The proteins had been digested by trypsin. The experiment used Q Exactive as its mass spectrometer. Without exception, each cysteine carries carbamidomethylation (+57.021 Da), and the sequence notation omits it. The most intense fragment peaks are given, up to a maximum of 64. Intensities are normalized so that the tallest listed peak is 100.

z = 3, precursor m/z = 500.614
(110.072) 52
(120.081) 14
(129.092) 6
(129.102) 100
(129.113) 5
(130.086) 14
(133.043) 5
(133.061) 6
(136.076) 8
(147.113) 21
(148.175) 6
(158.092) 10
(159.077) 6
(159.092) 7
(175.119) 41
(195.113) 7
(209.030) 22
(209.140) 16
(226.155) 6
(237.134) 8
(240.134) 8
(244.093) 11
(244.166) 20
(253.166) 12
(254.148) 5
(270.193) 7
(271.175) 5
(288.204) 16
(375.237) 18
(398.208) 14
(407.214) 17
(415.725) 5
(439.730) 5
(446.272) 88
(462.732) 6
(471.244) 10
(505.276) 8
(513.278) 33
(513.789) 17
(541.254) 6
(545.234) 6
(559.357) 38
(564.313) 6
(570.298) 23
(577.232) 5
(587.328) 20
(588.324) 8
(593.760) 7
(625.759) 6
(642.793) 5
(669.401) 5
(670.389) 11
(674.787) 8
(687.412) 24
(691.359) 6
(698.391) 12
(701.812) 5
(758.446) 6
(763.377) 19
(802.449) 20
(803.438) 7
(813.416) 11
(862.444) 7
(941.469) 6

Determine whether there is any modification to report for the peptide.
No, none to report.

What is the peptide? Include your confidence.
  LRQDGKDQIASLR | very strong

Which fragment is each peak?
129.113 (imm(R)), 158.092 (y1-NH3), 159.077 (AS internal), 175.119 (y1), 244.093 (QD internal), 253.166 (b2-NH3), 270.193 (b2), 271.175 (y2-NH3), 288.204 (y2), 375.237 (y3), 398.208 (b7-H2O²⁺), 407.214 (b7²⁺), 446.272 (y4), 462.732 (b8-NH3²⁺), 471.244 (b8²⁺), 513.278 (b4), 559.357 (y5), 570.298 (b5), 669.401 (y6-H2O), 670.389 (y6-NH3), 687.412 (y6), 698.391 (b6), 802.449 (y7), 813.416 (b7), 941.469 (b8)

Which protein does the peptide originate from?
Intermediate filament tail domain protein (M513_02789, A0A085MGI8), residues 175 to 187.

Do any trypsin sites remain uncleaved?
It contains 2, located after R2 and K6.